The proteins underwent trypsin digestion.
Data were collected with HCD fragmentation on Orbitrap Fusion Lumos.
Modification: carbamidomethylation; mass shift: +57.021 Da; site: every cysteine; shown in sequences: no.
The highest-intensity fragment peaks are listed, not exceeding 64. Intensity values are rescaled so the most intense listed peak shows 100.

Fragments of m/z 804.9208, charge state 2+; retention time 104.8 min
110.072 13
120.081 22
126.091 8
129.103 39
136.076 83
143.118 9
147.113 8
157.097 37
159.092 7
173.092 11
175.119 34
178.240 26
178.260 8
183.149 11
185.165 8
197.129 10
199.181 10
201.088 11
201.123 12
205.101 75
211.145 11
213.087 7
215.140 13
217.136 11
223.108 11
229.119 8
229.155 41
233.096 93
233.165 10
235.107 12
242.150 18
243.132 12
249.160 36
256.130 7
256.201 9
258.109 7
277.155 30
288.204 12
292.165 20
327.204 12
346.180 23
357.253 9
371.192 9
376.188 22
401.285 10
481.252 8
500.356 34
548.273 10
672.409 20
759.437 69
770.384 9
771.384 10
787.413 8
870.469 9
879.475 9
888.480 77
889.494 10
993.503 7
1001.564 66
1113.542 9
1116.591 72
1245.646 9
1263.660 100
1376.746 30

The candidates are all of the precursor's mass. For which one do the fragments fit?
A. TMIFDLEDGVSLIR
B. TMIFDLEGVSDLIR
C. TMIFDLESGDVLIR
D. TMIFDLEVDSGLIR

Selected: C, TMIFDLESGDVLIR.

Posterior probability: 99%
Interpreted peaks: 120.081: imm. F | 175.119: y1 | 201.123: int(DL-CO) | 205.101: a2 | 229.119: int(DL) | 233.096: b2 | 288.204: y2 | 346.180: b3 | 376.188: int(IFD) | 401.285: y3 | 500.356: y4 | 672.409: y6 | 759.437: y7 | 870.469: y8-H2O | 888.480: y8 | 1001.564: y9 | 1116.591: y10 | 1245.646: y11-H2O | 1263.660: y11 | 1376.746: y12